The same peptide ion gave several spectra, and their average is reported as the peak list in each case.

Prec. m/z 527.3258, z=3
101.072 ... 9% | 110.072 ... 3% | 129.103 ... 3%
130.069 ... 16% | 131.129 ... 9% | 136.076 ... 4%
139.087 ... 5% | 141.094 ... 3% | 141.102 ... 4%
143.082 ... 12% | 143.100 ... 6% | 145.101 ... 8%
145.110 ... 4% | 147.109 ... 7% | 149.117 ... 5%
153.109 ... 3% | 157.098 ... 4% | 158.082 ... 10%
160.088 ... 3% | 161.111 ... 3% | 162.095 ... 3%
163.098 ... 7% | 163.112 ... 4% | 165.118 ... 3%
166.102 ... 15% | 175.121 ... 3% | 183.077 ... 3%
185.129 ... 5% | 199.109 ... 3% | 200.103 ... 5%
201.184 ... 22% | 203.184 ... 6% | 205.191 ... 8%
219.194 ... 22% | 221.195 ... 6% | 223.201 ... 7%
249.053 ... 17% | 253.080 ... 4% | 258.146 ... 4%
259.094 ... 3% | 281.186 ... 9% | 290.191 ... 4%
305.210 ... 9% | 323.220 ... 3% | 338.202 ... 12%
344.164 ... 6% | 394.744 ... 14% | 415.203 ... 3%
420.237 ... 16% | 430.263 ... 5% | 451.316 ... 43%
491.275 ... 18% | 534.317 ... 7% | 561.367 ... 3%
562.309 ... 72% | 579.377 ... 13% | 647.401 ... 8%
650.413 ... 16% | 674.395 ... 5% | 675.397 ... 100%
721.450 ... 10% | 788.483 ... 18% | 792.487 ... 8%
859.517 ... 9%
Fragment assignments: b4 at 675.397 | b3 at 562.309 | y1 at 451.316 | b2 at 491.275 | b5 at 788.483 | y3 at 650.413 | b1 at 420.237 | y2 at 579.377 | internal-AA at 143.082 | y4 at 721.450 | b6 at 859.517 | tag ion at 305.210 | Q immonium at 101.072 | y5 at 792.487 | a4 at 647.401 | a3 at 534.317 | internal-AQ at 200.103 | internal-AL at 185.129 | y2 2+ at 290.191 | y2-H2O at 561.367
Proposed peptide: (itraq8)-DAALIAAAQK(itraq8) 0.99
Modified residues: an iTRAQ 8-plex tag on the N-terminus and an iTRAQ 8-plex tag on K10
Formula: C56[13C]14H122N18[15N]2O20
Calculated monoisotopic mass: 1578.9555 Da
Explained intensity: 56%
Bonds covered: 9 of 9
Taxon: Escherichia coli

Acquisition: Sample: Escherichia coli. The technique used to fragment the peptides was HCD.